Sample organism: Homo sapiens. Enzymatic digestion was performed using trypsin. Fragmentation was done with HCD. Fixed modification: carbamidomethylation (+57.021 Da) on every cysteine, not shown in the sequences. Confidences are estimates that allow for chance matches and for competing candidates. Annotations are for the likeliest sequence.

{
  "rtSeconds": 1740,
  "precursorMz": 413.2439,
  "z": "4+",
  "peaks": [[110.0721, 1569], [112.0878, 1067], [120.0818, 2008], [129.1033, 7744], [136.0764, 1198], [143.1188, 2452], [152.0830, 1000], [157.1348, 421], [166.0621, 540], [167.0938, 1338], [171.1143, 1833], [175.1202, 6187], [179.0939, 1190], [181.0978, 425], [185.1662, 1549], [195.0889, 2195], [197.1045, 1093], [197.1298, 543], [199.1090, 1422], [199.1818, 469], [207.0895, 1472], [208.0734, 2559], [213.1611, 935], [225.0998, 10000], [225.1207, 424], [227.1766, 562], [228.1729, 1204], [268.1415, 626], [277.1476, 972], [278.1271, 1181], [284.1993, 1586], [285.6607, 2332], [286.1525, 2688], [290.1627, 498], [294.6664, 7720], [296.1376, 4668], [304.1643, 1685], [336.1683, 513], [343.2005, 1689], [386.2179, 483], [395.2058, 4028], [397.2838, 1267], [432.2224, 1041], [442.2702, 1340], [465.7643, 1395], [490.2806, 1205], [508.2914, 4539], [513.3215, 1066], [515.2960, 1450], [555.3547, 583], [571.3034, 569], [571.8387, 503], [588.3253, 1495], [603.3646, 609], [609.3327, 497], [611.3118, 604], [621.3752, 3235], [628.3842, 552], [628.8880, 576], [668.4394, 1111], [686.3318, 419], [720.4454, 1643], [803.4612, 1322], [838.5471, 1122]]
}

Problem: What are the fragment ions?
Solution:
Imm-H: 110.0721
Imm-R-NH3: 112.0878
internal-AV-CO: 143.1188
internal-AV: 171.1143
y1: 175.1202
internal-VL-CO: 185.1662
a2: 197.1045
internal-LL-CO: 199.1818
b2-H2O: 207.0895
internal-VL: 213.1611
b2: 225.0998
internal-LL: 227.1766
internal-VK: 228.1729
b3-H2O: 278.1271
internal-AVL: 284.1993
y4-H2O^2+: 285.6607
y2-H2O: 286.1525
y4^2+: 294.6664
b3: 296.1376
y2: 304.1643
internal-KVD: 343.2005
b4: 395.2058
internal-AVLL: 397.2838
internal-VKVD: 442.2702
y7^2+: 465.7643
b5-H2O: 490.2806
b5: 508.2914
y8^2+: 515.2960
y4-NH3: 571.3034
y9^2+: 571.8387
y4: 588.3253
b6-H2O: 603.3646
b6: 621.3752
y10^2+: 628.3842
y10^2+ 13C: 628.8880
y5-NH3: 686.3318
b7: 720.4454

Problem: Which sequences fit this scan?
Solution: SHAVLLVKVDQRER
Confidence: 99%